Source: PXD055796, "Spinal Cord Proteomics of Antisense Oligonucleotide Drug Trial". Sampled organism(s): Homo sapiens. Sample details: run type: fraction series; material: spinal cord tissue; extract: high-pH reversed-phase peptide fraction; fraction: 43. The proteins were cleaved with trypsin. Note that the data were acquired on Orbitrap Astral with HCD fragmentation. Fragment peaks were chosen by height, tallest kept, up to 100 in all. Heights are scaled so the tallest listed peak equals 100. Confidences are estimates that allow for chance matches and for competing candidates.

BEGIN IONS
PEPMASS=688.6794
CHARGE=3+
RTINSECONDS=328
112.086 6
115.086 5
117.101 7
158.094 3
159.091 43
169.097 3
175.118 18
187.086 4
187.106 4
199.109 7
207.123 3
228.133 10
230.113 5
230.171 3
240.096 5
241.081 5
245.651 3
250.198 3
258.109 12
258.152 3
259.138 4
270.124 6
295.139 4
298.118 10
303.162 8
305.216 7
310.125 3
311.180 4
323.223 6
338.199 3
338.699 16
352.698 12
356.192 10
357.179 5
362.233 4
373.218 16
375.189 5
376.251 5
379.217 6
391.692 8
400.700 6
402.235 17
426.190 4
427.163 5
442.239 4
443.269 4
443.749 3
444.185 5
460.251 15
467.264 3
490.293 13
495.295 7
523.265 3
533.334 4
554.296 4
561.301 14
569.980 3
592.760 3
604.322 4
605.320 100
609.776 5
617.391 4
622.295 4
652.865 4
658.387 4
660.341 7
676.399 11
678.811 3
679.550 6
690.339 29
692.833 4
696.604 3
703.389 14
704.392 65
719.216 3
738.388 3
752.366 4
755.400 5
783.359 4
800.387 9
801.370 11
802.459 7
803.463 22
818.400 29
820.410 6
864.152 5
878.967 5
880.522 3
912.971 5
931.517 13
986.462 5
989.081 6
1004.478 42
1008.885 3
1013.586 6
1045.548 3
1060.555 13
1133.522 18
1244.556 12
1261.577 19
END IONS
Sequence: [+304.2071]-GQDVVQEWQETSPTR
Posterior probability: 99%
Mods: a TMTpro tag on the N-terminus
Calculated monoisotopic mass: 2063.0244 Da
Precursor mass error: -3.9 ppm
Share of listed intensity explained: 64%
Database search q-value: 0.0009
Source protein: Microtubule-associated protein 1A (MAP1A, P78559)
Organism: Homo sapiens
Stretches of unproven order: P13-T14
Fragment matches:
imm R-NH3	112.086
y1-NH3	158.094
imm W	159.091
y1	175.118
internal-PT	199.109
internal-VQ	228.133
internal-QE-CO	230.113
internal-QE-H2O	240.096
internal-QE	258.109
y2-H2O	258.152
y2-NH3	259.138
whole tag	305.216
y3-NH3	356.192
b1	362.233
y3	373.218
y7-H2O++	400.700
y4-H2O	442.239
internal-QEW	444.185
y4	460.251
b2	490.293
y5	561.301
b3	605.320
y10-H2O++	622.295
y6	690.339
b4	704.392
y7-H2O	800.387
y7-NH3	801.370
b5	803.463
y7	818.400
b6	931.517
y8-H2O	986.462
y8	1004.478
b7	1060.555
y9	1133.522
y10-NH3	1244.556
y10	1261.577